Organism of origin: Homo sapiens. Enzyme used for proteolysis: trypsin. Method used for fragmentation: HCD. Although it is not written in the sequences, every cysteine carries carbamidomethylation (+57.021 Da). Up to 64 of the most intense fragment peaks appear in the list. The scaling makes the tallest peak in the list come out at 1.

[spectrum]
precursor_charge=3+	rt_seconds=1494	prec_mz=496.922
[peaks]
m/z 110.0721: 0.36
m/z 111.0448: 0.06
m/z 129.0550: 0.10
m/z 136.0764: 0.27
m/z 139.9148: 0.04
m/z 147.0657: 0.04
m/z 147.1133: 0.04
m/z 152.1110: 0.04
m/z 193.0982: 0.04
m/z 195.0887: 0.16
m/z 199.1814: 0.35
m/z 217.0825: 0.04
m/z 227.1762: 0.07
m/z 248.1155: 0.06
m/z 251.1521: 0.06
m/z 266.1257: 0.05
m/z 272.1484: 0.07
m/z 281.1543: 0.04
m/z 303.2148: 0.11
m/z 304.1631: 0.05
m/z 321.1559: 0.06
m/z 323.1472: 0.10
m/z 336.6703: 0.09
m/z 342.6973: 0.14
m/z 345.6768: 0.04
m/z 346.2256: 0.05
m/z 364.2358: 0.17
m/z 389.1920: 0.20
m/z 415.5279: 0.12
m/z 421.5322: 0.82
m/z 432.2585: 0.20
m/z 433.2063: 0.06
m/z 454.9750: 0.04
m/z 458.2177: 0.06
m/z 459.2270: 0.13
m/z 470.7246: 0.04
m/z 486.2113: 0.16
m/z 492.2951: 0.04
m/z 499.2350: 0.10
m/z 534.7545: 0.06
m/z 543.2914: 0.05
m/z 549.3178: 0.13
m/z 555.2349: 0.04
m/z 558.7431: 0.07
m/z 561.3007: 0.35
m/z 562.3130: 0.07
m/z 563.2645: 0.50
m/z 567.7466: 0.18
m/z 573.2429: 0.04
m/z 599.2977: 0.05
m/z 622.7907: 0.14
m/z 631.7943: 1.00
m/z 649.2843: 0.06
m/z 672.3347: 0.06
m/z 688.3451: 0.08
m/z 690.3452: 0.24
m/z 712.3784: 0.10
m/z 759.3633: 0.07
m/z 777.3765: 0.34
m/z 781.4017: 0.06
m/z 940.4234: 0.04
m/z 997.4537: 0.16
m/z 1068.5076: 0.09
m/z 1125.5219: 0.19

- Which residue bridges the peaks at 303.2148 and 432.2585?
  gap=129.0437; residue=glutamate (E); residue mass=129.0426

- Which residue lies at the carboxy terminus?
  That is lysine (K).

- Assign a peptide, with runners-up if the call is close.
  IIHGAGYSEEERK
Confidence in the match: very strong
Competing matches: none in contention

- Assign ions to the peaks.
  y1	147.1133
y2	303.2148
y2++	152.1110
y3	432.2585
y4	561.3007
y4++	281.1543
y5	690.3452
y5++	345.6768
y6	777.3765
y6++	389.1920
y7++	470.7246
y8	997.4537
y8++	499.2350
y9	1068.5076
y9++	534.7545
y10	1125.5219
y10++	563.2645
y11++	631.7943
y11+++	421.5322
y12+++	459.2270
b2	227.1762
b3	364.2358
b5	492.2951
b6	549.3178
b7	712.3784
y4-H2O	543.2914
y4-H2O++	272.1484
y5-H2O	672.3347
y5-H2O++	336.6703
y6-H2O	759.3633
y11-H2O++	622.7907
b3-H2O	346.2256
b8-H2O	781.4017
a2	199.1814
int HG	195.0887
int SE	217.0825
int IH	251.1521
int HGA	266.1257
int HGAG	323.1472
Imm-H	110.0721
Imm-Y	136.0764